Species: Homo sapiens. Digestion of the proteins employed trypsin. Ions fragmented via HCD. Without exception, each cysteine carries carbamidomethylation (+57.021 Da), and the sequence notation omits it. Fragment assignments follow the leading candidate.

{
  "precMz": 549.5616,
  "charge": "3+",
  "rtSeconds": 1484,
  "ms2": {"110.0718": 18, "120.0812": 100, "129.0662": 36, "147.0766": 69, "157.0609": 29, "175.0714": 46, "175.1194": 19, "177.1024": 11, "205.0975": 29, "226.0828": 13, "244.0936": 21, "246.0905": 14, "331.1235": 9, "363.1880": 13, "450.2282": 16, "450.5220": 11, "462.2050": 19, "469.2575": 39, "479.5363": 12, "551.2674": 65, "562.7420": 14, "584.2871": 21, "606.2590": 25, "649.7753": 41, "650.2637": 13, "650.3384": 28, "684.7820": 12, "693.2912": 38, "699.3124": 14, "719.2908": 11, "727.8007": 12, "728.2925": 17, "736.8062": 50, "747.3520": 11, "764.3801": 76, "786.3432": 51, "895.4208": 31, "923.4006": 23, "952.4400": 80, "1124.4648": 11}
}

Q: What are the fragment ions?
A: y1 +R = 175.1194; y3 +FF = 469.2575; y4 +N[Deamidated] = 584.2871; y5 +D = 699.3124; y6 +S = 786.3432; y7 +H = 923.4006; y7^2 = 462.2050; y9^2 +SN = 562.7420; y10^2 +S = 606.2590; y11^2 +S = 649.7753; y12^2 +S = 693.2912; y13^2 +S = 736.8062; b2 +SS = 175.0714; y12-17^2 = 684.7820; y13-18^2 = 727.8007; y13-17^2 = 728.2925; b2-18 = 157.0609; b3-18 = 244.0936; b4-18 = 331.1235; a2 = 147.0766; imm. H = 110.0718; imm. F = 120.0812

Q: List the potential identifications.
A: SSSSSSSNHSDN[Deamidated]FFR
Match probability: 0.99
Probably mixed in: FGMNVTSSEK (2+, m/z 550.26): b2 = 205.0975; y3 = 363.1880; y5 = 551.2674; y6 = 650.3384; y7 = 764.3801; y8 = 895.4208; y9 = 952.4400